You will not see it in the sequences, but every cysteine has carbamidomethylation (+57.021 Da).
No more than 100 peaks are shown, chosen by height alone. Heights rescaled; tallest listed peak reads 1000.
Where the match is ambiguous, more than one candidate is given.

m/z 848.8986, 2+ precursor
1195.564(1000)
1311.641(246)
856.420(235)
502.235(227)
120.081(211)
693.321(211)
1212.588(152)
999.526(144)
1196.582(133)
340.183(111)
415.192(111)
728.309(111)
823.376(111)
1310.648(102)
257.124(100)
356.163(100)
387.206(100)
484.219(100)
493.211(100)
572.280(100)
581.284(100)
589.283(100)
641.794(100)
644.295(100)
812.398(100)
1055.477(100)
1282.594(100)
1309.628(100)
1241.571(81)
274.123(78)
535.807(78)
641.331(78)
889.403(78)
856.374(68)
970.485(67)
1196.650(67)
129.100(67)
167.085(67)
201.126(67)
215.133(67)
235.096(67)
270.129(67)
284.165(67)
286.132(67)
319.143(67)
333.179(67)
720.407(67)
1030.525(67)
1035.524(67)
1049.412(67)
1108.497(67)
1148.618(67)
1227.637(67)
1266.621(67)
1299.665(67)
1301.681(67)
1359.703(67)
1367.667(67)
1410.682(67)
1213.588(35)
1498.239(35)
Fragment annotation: 333.179 = y_3 +GEK, 493.211 = y_4 +C, 693.321 = y_6 +SI, 856.374 = y_7 +Y, 1195.564 = y_10 +PEL, 1282.594 = y_11 +S, 641.794 = y_11 2+, 415.192 = b_4, 502.235 = b_5 +S, 728.309 = b_7 +PE, 589.283 = y_10-H2O 2+, 484.219 = b_5-H2O, 340.183 = PEL internal, 120.081 = imm(F)
Matches: {"[-17.0265]-QGVFSPELYSICGEK": "high, 90%"}
Molecular formula: C76H113N17O25S; Error: +0.7 ppm; Bond coverage: 7 of 14; Protein: Uncharacterized protein (A0A8D0I983); Position in protein: 308-322

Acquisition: Origin (species): Sus scrofa domesticus. The sample: material: spermatozoa. Digestion enzyme: trypsin. Instrument = TripleTOF 5600.